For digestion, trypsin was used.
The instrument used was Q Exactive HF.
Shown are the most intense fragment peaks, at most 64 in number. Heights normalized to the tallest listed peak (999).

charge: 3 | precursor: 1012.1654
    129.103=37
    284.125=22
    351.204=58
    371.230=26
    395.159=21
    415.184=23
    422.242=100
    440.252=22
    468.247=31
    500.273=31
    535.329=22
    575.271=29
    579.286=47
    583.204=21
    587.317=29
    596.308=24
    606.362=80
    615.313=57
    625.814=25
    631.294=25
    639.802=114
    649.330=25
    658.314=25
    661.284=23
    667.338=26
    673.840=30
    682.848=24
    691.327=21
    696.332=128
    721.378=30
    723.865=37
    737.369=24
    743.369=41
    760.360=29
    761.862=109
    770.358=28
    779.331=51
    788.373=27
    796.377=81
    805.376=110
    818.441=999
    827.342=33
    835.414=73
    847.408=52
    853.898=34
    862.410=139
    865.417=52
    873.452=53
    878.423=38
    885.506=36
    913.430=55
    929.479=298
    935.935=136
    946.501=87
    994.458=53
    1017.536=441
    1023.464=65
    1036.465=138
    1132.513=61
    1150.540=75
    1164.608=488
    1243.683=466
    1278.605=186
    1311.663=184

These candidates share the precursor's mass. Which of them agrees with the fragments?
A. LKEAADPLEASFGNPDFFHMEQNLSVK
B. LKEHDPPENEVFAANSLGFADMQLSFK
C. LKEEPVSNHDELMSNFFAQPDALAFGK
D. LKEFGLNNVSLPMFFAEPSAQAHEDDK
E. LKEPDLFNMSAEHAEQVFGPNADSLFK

LKEEPVSNHDELMSNFFAQPDALAFGK, option C.

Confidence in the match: 0.99
Peak identities: {"y3": 351.20, "y4": 422.24, "y5": 535.33, "y6": 606.36, "y7": 721.38, "y8": 818.44, "y9": 946.50, "y10": 1017.54, "y11": 1164.61, "y12": 1311.66, "b3": 371.23, "b4": 500.27, "b10 2+": 575.27, "b11": 1278.61, "b11 2+": 639.80, "b12 2+": 696.33, "b13 2+": 761.86, "b14 2+": 805.38, "b15 2+": 862.41, "b16 2+": 935.94, "y1-H2O": 129.10, "y9-NH3": 929.48, "b10-NH3": 1132.51, "b11-NH3 2+": 631.29, "b14-H2O 2+": 796.38, "b15-NH3 2+": 853.90, "b18-NH3 2+": 1036.47, "internal PDA": 284.13, "internal PDALA": 468.25, "internal PDALAF": 615.31}